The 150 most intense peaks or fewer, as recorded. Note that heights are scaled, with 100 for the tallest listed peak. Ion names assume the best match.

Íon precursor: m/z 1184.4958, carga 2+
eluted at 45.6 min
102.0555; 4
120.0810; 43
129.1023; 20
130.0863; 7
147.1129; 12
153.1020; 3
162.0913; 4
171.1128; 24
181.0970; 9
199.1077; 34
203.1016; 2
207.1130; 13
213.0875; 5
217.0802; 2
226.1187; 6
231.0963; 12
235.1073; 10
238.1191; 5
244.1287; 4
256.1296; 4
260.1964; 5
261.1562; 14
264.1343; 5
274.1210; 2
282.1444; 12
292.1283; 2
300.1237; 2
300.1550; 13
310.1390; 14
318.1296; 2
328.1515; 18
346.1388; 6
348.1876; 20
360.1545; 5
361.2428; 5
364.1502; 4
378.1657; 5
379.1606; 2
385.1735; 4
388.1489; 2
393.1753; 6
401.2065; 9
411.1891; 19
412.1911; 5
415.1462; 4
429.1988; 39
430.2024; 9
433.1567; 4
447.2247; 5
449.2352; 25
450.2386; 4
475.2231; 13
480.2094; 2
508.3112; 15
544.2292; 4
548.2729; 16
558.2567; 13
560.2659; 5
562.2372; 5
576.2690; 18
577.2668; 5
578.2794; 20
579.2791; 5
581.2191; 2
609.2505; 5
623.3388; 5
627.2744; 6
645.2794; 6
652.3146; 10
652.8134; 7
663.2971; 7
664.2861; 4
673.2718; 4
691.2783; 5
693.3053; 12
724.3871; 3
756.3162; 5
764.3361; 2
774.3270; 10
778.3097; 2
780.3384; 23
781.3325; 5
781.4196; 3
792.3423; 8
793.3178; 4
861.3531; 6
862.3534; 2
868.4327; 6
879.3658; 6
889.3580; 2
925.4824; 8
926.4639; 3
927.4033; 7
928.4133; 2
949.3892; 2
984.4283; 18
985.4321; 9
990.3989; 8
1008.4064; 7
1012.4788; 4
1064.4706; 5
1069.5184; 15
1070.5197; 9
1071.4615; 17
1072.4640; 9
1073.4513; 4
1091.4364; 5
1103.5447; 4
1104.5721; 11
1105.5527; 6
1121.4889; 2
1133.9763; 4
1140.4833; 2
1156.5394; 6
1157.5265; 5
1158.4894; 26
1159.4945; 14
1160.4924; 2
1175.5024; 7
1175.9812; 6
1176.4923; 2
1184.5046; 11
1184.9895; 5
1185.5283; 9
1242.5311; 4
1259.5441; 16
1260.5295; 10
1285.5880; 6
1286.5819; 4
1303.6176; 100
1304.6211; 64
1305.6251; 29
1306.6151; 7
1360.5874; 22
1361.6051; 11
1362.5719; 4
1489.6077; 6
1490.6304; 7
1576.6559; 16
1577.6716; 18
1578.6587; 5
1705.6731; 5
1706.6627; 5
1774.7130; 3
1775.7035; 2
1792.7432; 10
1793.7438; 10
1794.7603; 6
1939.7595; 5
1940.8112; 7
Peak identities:
y1	147.1129
y2	261.1562
y3	348.1876
y4	449.2352
y5	578.2794
y6	693.3053
y7	780.3384
y8	927.4033
y9	984.4283
y10	1071.4615
y11	1158.4894
y12	1259.5441
y13	1360.5874
y15	1576.6559
y17	1792.7432
y21++	1133.9763
b2	199.1077
b3	300.1550
b4	429.1988
b5	576.2690
b6	663.2971
b7	792.3423
b8	879.3658
b9	1008.4064
y1-H2O	129.1023
y1-NH3	130.0863
y2-NH3	244.1287
y5-H2O	560.2659
y11-H2O	1140.4833
y17-H2O	1774.7130
b2-H2O	181.0970
b3-H2O	282.1444
b4-H2O	411.1891
b5-H2O	558.2567
b7-H2O	774.3270
b8-H2O	861.3531
b9-H2O	990.3989
a2	171.1128
a4	401.2065
a5	548.2729
precursor-H2O++	1175.5024
precursor-NH3++	1175.9812
precursor++	1184.5046
int TT	203.1016
int FS-CO	207.1130
int TE-H2O	213.0875
int SE	217.0802
int TE	231.0963
int FS	235.1073
int SGF-H2O	274.1210
int SGF	292.1283
int PTE-H2O	310.1390
int SET	318.1296
int PTE	328.1515
int EFS-H2O	346.1388
int TEF-H2O	360.1545
int EFS	364.1502
int TEF	378.1657
int SSGF	379.1606
int SESE	433.1567
imm E	102.0555
imm F	120.0810
b4-H2O M+1	412.1911
b4 M+1	430.2024
y4 M+1	450.2386
b5 M+1	577.2668
y5 M+1	579.2791
b8-H2O M+1	862.3534
y8 M+1	928.4133
y9 M+1	985.4321
y10 M+1	1072.4640
y11 M+1	1159.4945
y11 M+2	1160.4924
precursor-NH3++ M+1	1176.4923
y15 M+1	1577.6716
y17-H2O M+1	1775.7035
y17 M+1	1793.7438
y17 M+2	1794.7603
Leading candidate: TPTEFSESETTSSGFSDETSNK
Conf.: 0.99
Could also be: none
Intensity explained: 60% | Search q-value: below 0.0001 | Protein: Centrocortin, isoform A (Cen, Q9VIK6) | Species: Drosophila melanogaster | Order not shown by the fragments: none

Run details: The biological material was derived from Drosophila melanogaster. Protease for the digest: trypsin. Spectra from Q Exactive, fragmentation method HCD.